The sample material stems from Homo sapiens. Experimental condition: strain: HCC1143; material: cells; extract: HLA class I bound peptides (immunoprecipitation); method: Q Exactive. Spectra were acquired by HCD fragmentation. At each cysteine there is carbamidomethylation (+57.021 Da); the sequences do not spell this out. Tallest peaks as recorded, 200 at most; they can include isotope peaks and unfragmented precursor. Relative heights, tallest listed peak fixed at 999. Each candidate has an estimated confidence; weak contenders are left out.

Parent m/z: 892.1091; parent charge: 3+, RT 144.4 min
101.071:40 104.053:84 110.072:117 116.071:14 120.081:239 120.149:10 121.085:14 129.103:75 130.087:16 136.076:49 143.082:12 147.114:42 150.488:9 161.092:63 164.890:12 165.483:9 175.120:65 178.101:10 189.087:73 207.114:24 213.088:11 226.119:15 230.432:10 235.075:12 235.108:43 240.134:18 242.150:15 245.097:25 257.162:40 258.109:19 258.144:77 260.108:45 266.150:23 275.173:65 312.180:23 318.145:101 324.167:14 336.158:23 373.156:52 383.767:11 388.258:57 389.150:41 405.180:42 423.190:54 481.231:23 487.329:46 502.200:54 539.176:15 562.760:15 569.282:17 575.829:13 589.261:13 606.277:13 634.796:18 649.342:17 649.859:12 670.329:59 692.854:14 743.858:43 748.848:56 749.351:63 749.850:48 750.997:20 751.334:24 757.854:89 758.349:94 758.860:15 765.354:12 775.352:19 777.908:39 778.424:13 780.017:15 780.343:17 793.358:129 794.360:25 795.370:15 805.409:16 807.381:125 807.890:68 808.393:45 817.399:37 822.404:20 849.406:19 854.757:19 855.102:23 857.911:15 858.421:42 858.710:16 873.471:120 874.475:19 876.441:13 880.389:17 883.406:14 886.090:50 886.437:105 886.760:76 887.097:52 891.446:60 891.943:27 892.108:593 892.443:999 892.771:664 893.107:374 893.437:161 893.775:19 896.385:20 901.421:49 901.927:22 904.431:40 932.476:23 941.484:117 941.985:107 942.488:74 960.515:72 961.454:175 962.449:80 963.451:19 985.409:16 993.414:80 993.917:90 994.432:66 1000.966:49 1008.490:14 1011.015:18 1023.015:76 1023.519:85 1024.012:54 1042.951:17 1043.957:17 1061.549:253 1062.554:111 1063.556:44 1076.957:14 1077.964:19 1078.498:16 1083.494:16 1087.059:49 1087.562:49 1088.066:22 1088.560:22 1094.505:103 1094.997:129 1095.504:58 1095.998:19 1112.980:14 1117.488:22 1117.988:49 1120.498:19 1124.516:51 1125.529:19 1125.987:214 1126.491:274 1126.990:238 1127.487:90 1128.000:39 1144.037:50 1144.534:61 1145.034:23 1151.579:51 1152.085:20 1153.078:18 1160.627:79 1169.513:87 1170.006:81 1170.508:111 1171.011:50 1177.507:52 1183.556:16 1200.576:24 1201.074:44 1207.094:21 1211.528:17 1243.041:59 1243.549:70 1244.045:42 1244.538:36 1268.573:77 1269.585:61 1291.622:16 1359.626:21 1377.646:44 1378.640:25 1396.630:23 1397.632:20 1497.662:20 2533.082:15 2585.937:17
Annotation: 892.443 p^3 iso1; 892.771 p^3 iso2; 892.108 p^3; 893.107 p^3 iso3; 1061.549 y_10; 793.358 b_6; 807.381 b_14^2; 873.471 y_8; 110.072 imm(H); 941.484 y_18^2; 1062.554 y_10 iso1; 941.985 y_18^2 iso1; 886.437 p-17^3; 1094.505 b_20^2; 758.349 b_13^2 iso1; 757.854 b_13^2; 1023.519 y_19^2 iso1; 104.053 imm(M); 1160.627 y_11; 258.144 y_2-17; 1023.015 y_19^2; 129.103 y_1-18; 942.488 y_18^2 iso2; 189.087 int TS; 960.515 y_9; 275.173 y_2; 749.351 b_13-17^2; 161.092 int TS-28; 1144.534 b_21^2 iso1; 388.258 y_3; 748.848 b_13-18^2; 1024.012 y_19^2 iso2; 502.200 b_4; 1177.507 b_10; 373.156 b_3; 1151.579 y_21^2; 1144.037 b_21^2; 1087.562 y_20^2 iso1; 136.076 imm(Y); 1087.059 y_20^2; 901.421 b_16^2; 749.850 b_13-17^2 iso1; 487.329 y_4; 260.108 int MQ; 1377.646 b_12; 1063.556 y_10 iso2; 1201.074 b_22^2 iso1; 147.114 y_1; 389.150 int MQE; 257.162 y_2-18; 101.071 imm(Q); 777.908 y_15^2; 794.360 b_6 iso1; 1378.640 b_12 iso1; 245.097 b_2; 1200.576 b_22^2; 932.476 y_18-18^2; 1145.034 b_21^2 iso2; 1088.560 y_20^2 iso3; 1088.066 y_20^2 iso2; 901.927 b_16^2 iso1; 1207.094 y_22-17^2; 1359.626 b_12-18; 1152.085 y_21^2 iso1; 1497.662 b_13-17; 258.109 int QE; 775.352 b_6-18; 874.475 y_8 iso1; 849.406 b_15-17^2; 1120.498 b_9; 649.342 y_12^2; 130.087 y_1-17; 857.911 b_15^2; 242.150 int IQ; 795.370 b_6 iso2; 324.167 int SHV; 692.854 y_13^2; 589.261 b_10^2
Peptide: [+42.0106]-AMQEKYPTEGISHVTSPSSDVIQK
Match confidence: 0.99
Calculated mass: 2673.2956 Da
Mass error: +3.7 ppm
Explained intensity: 58%
Bonds covered: 17 of 23
Protein match: Centrosomal protein of 85 kDa (CEP85, Q6P2H3)
Protein positions: 2-25
Protein's organism: Homo sapiens
Order not fixed by the main ion series: A1-M2, P7-E9, P17-D20